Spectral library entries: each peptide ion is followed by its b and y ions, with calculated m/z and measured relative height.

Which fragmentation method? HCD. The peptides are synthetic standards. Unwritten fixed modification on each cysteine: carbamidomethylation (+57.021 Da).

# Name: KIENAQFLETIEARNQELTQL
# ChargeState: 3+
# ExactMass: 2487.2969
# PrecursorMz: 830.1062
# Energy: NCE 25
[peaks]
132.1019,"37" "y1"
260.1605,"444" "y2"
361.2082,"407" "y3"
472.7636,"74" "b8 2+"
474.2922,"74" "y4"
587.8088,"111" "b10 2+"
644.3508,"74" "b11 2+"
684.3675,"74" "b6"
708.8721,"74" "b12 2+"
744.3907,"111" "b13 2+"
822.4412,"259" "b14 2+"
831.4359,"148" "b7"
879.4626,"74" "b15 2+"
943.4919,"222" "b16 2+"
944.5200,"148" "b8"
1008.0132,"703" "b17 2+"
1064.5553,"999" "b18 2+"
1073.5626,"111" "b9"
1115.0791,"666" "b19 2+"
1179.1084,"111" "b20 2+"
END

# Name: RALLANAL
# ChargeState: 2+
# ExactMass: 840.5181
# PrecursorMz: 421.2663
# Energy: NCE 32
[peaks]
132.1019,"390" "y1"
203.1390,"170" "y2"
227.6604,"20" "b4 2+"
228.1455,"20" "b2"
263.1790,"40" "b5 2+"
341.2296,"160" "b3"
355.7190,"50" "b7 2+"
454.3136,"639" "b4"
525.3508,"490" "b5"
639.3937,"999" "b6"
710.4308,"230" "b7"
END

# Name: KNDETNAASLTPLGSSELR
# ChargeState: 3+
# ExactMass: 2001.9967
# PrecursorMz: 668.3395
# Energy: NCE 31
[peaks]
175.1190,"60" "y1"
288.2030,"70" "y2"
358.1721,"30" "b3"
387.1748,"70" "b7 2+"
422.6934,"30" "b8 2+"
429.7376,"260" "y8 2+"
466.2094,"40" "b9 2+"
480.2614,"60" "y9 2+"
504.2776,"20" "y4"
573.2753,"110" "b11 2+"
588.2624,"20" "b5"
591.3097,"60" "y5"
621.8017,"10" "b12 2+"
648.3311,"370" "y6"
702.3053,"60" "b6"
761.4152,"180" "y7"
773.3424,"100" "b7"
844.3795,"110" "b8"
858.4680,"999" "y8"
931.4116,"160" "b9"
959.5156,"130" "y9"
1044.4956,"80" "b10"
1072.5997,"20" "y10"
1145.5433,"70" "b11"
1159.6317,"30" "y11"
END

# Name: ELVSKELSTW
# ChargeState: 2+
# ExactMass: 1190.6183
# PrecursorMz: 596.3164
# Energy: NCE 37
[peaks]
205.0972,"999" "y1"
243.1339,"619" "b2"
306.1448,"450" "y2"
342.2024,"60" "b3"
393.1768,"30" "y3"
400.2316,"10" "b7 2+"
429.2344,"30" "b4"
506.2609,"30" "y4"
557.3293,"150" "b5"
686.3719,"60" "b6"
763.3985,"80" "y6"
799.4560,"30" "b7"
850.4305,"170" "y7"
949.4989,"80" "y8"
END

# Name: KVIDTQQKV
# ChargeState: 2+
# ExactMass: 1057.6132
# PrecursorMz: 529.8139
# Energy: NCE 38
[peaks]
228.1707,"400" "b2"
246.1812,"866" "y2"
341.2547,"400" "b3"
374.2398,"333" "y3"
456.2816,"400" "b4"
502.2984,"133" "y4"
557.3293,"200" "b5"
603.3461,"533" "y5"
685.3879,"333" "b6"
718.3730,"466" "y6"
813.4465,"400" "b7"
831.4570,"999" "y7"
930.5255,"333" "y8"
END

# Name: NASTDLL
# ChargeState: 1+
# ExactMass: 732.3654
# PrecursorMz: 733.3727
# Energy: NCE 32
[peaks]
186.0873,"999" "b2"
245.1860,"240" "y2"
273.1194,"250" "b3"
374.1670,"90" "b4"
489.1940,"430" "b5"
602.2780,"180" "b6"
END

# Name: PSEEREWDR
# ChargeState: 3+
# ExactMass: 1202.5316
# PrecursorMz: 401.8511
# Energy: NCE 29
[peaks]
175.1190,"250" "y1"
185.0921,"40" "b2"
290.1459,"40" "y2"
381.1881,"70" "y5 2+"
445.7094,"370" "y6 2+"
476.2252,"70" "y3"
510.2307,"999" "y7 2+"
515.2172,"20" "b8 2+"
605.2678,"50" "y4"
END

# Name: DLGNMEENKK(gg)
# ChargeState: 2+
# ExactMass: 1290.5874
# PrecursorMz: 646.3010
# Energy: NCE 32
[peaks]
229.1183,"589" "b2"
286.1397,"200" "b3"
389.2507,"170" "y2"
503.2936,"270" "y3"
632.3362,"380" "y4"
761.3788,"869" "y5"
892.4193,"619" "y6"
1006.4622,"300" "y7"
1063.4836,"999" "y8"
END

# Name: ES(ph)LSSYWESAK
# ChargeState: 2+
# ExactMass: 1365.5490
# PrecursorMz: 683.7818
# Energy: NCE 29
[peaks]
147.1128,"100" "y1"
218.1499,"90" "y2"
297.0482,"60" "b2"
305.1819,"330" "y3"
392.1872,"20" "y6 2+"
410.1323,"20" "b3"
434.2245,"330" "y4"
479.2193,"40" "y8 2+"
620.3038,"739" "y5"
783.3672,"559" "y6"
870.3992,"809" "y7"
957.4312,"999" "y8"
1070.5153,"110" "y9"
END

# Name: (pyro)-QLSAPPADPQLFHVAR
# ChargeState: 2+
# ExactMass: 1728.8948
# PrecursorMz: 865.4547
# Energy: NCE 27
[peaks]
175.1190,"20" "y1"
246.1561,"30" "y2"
312.1554,"60" "b3"
345.2245,"20" "y3"
383.1925,"80" "b4"
480.2453,"20" "b5"
482.2834,"40" "y4"
484.2773,"50" "y8 2+"
625.8356,"40" "y11 2+"
629.3518,"30" "y5"
674.3621,"999" "y12 2+"
709.8806,"30" "y13 2+"
742.4359,"20" "y6"
967.5472,"300" "y8"
1082.5741,"50" "y9"
1153.6113,"20" "y10"
1250.6641,"120" "y11"
1347.7168,"110" "y12"
END

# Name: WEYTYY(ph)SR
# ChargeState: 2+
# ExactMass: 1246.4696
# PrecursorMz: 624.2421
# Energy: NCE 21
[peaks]
175.1190,"10" "y1"
262.1510,"40" "y2"
316.1292,"729" "b2"
466.6811,"80" "y6 2+"
479.1925,"140" "b3"
505.1806,"130" "y3"
580.2402,"50" "b4"
668.2440,"230" "y4"
743.3035,"10" "b5"
769.2916,"440" "y5"
932.3550,"999" "y6"
1061.3976,"120" "y7"
END

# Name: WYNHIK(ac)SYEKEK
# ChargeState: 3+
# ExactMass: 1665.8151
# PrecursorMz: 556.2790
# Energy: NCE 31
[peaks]
147.1128,"300" "y1"
276.1554,"60" "y2"
348.6818,"40" "y5 2+"
392.1978,"60" "y6 2+"
404.2504,"170" "y3"
477.2505,"130" "y7 2+"
533.2930,"220" "y4"
533.7926,"40" "y8 2+"
602.3220,"220" "y9 2+"
659.3435,"509" "y10 2+"
696.3563,"180" "y5"
714.3358,"519" "b5"
740.8752,"999" "y11 2+"
783.3883,"509" "y6"
953.4938,"250" "y7"
1066.5779,"100" "y8"
END